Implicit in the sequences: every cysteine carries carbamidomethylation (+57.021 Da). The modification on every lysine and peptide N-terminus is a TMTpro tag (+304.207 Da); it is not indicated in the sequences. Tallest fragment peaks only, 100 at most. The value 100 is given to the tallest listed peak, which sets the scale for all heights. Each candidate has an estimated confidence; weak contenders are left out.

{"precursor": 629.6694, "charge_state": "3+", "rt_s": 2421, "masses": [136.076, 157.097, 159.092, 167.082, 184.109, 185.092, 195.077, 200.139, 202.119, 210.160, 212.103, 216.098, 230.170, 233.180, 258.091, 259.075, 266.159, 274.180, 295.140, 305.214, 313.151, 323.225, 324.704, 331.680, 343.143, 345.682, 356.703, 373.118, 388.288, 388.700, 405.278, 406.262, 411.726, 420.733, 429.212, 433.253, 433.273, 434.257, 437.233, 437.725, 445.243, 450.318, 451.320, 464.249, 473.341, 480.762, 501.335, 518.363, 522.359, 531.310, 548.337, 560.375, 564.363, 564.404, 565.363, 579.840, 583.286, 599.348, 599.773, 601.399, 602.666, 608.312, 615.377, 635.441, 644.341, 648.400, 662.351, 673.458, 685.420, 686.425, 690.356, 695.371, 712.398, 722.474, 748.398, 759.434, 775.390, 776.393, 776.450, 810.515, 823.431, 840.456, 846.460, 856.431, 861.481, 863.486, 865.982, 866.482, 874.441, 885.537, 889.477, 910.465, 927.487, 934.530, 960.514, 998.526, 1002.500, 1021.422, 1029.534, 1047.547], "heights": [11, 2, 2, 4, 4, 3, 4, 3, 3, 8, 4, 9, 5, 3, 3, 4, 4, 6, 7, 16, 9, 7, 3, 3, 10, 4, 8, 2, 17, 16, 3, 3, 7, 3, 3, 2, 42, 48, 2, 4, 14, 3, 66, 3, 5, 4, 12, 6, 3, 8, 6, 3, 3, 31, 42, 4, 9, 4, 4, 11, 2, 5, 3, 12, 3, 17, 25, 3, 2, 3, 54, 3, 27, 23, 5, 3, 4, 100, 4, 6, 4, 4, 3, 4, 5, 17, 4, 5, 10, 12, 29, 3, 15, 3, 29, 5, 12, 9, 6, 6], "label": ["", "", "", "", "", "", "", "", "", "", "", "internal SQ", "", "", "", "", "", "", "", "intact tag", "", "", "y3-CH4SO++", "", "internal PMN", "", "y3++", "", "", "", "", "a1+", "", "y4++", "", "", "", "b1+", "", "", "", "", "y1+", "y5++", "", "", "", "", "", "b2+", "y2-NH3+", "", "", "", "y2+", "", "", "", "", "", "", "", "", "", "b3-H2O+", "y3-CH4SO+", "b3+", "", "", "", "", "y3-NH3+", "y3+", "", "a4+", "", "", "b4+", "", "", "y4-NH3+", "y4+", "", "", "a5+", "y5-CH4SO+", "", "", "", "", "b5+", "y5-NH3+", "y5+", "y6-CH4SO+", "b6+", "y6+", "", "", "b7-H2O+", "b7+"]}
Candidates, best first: {"EPMNLASQM(ox)NK": "99%"}
Modifications: oxidation on M9 | Chemical formula: C67[13C]14H137N17[15N]4O25S2 | Precursor error: -1.2 ppm | Bond coverage: 10 of 10 | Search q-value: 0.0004 | Protein match: Protein SCAI (Scai, Q8C8N2) | Organism: Mus musculus | Observed mass: 1885.986 Da

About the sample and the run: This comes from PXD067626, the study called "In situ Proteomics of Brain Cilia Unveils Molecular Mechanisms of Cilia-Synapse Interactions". The sample originates from Mus musculus. Experimental condition: extract: streptavidin-enriched biotinylated proteins; fraction: fraction 8. Enzyme: trypsin. For these spectra the fragmentation method was HCD.